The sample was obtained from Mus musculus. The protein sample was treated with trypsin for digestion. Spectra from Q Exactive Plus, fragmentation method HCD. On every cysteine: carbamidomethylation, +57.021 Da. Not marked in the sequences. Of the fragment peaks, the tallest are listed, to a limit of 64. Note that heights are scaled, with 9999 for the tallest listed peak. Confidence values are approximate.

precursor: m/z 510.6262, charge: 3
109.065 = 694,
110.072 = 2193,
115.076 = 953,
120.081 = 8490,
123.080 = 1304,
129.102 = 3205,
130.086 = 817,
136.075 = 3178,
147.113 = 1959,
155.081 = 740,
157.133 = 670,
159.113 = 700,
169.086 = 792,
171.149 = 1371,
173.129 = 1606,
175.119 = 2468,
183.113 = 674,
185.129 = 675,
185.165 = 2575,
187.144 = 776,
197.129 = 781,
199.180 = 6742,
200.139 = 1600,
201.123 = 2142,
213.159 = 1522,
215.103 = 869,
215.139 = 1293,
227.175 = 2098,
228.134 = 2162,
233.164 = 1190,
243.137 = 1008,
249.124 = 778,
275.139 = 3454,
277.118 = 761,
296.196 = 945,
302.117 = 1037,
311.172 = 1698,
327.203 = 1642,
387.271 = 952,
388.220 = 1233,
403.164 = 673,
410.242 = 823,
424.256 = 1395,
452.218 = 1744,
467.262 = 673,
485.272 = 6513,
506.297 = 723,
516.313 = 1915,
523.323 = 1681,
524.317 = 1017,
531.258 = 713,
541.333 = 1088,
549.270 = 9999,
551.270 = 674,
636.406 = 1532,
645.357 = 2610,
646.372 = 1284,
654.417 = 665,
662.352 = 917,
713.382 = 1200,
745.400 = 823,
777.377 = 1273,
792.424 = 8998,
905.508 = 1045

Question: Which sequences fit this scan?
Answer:
#1 VLNLTLVDLPGM[+15.9949]TK - 0.99

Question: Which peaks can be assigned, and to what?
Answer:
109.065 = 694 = ?,
110.072 = 2193 = ?,
115.076 = 953 = ?,
120.081 = 8490 = ?,
123.080 = 1304 = ?,
129.102 = 3205 = y1-H2O,
130.086 = 817 = y1-NH3,
136.075 = 3178 = ?,
147.113 = 1959 = y1,
155.081 = 740 = ?,
157.133 = 670 = ?,
159.113 = 700 = ?,
169.086 = 792 = ?,
171.149 = 1371 = ?,
173.129 = 1606 = ?,
175.119 = 2468 = ?,
183.113 = 674 = ?,
185.129 = 675 = ?,
185.165 = 2575 = a2,
187.144 = 776 = ?,
197.129 = 781 = ?,
199.180 = 6742 = ?,
200.139 = 1600 = ?,
201.123 = 2142 = ?,
213.159 = 1522 = b2,
215.103 = 869 = ?,
215.139 = 1293 = ?,
227.175 = 2098 = ?,
228.134 = 2162 = ?,
233.164 = 1190 = ?,
243.137 = 1008 = y5-CH4SO²⁺,
249.124 = 778 = ?,
275.139 = 3454 = y5²⁺,
277.118 = 761 = ?,
296.196 = 945 = ?,
302.117 = 1037 = internal-PGM[+15.9949],
311.172 = 1698 = ?,
327.203 = 1642 = b3,
387.271 = 952 = ?,
388.220 = 1233 = y4-CH4SO,
403.164 = 673 = internal-PGM[+15.9949]T,
410.242 = 823 = ?,
424.256 = 1395 = ?,
452.218 = 1744 = y4,
467.262 = 673 = ?,
485.272 = 6513 = y5-CH4SO,
506.297 = 723 = ?,
516.313 = 1915 = ?,
523.323 = 1681 = b5-H2O,
524.317 = 1017 = ?,
531.258 = 713 = y5-H2O,
541.333 = 1088 = b5,
549.270 = 9999 = y5,
551.270 = 674 = ?,
636.406 = 1532 = b6-H2O,
645.357 = 2610 = ?,
646.372 = 1284 = ?,
654.417 = 665 = b6,
662.352 = 917 = y6,
713.382 = 1200 = y7-CH4SO,
745.400 = 823 = ?,
777.377 = 1273 = y7,
792.424 = 8998 = ?,
905.508 = 1045 = ?

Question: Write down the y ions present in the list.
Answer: y1, y4, y5, y6 and y7.

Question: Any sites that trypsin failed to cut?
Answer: There are none.

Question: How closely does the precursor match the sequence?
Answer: Calculated m/z 510.6251 implies an error of +2.2 ppm.